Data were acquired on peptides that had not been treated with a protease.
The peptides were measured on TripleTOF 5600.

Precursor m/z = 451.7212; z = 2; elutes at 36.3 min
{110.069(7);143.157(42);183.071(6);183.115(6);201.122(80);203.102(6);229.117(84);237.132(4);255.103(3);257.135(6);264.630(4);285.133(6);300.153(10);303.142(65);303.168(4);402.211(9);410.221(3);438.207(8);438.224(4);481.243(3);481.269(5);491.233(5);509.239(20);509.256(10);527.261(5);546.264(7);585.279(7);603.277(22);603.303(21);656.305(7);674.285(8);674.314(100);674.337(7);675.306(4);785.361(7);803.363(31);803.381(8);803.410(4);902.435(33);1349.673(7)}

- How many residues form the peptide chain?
  Length: 9 residues.

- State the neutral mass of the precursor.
  Multiplying (m/z − 1.00728) by 2 gives a neutral mass of 901.428 Da.

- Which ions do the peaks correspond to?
  y2 at 303.142 | y3 at 402.211 | y5 at 546.264 | y8 at 803.363 | b2 at 229.117 | b3 at 300.153 | y2-H2O at 285.133 | y5-H2O(2+) at 264.630 | y6-H2O at 585.279 | y7-H2O at 656.305 | a2 at 201.122 | p at 902.435 | int. VH at 237.132 | H immonium at 110.069

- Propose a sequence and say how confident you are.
  1. VEAGGSVHF [0.99]

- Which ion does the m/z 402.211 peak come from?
  m/z 402.211, ion y3, the last 3 residues (VHF), charge 1+.

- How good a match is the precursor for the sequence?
  Theory gives m/z 451.7220; the error is then -1.7 ppm.